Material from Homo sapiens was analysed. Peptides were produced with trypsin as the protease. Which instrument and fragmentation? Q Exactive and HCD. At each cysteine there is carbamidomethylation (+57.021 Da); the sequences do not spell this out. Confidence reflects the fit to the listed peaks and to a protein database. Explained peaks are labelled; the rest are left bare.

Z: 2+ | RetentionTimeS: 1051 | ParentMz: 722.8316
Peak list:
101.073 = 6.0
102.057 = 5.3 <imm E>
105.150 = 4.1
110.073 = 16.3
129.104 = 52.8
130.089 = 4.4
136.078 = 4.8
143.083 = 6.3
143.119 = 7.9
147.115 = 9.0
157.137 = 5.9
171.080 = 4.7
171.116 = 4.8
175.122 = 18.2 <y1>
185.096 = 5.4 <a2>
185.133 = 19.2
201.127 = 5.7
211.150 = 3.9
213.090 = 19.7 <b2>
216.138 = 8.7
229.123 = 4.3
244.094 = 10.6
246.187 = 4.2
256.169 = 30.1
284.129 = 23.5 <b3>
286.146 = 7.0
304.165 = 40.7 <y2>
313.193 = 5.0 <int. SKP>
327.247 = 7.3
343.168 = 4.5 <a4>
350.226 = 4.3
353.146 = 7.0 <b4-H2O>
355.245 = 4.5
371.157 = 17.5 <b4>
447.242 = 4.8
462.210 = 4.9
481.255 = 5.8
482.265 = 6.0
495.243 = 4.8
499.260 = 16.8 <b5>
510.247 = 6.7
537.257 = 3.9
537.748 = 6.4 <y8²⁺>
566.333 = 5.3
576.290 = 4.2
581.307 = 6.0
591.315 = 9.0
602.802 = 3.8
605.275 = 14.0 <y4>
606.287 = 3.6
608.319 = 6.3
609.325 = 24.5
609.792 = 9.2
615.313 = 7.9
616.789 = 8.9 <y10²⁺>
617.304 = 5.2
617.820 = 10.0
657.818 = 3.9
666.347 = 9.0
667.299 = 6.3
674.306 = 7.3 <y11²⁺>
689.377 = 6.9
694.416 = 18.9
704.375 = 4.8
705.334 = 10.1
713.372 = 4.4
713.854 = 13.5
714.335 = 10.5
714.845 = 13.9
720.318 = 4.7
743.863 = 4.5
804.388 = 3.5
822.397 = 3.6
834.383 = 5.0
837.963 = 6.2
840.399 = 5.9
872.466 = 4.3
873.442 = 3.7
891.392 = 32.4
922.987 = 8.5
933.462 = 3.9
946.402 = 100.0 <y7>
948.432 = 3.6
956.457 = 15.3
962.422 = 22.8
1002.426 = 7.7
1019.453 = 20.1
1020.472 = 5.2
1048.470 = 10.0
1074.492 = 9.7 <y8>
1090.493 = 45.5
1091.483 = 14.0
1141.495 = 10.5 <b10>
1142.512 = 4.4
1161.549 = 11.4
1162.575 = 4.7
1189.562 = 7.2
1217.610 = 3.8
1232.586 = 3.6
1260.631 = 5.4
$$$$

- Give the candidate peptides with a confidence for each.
  PDASKPEDWDER, confident

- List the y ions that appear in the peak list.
  y1, y2, y4, y7, y8, y10 and y11.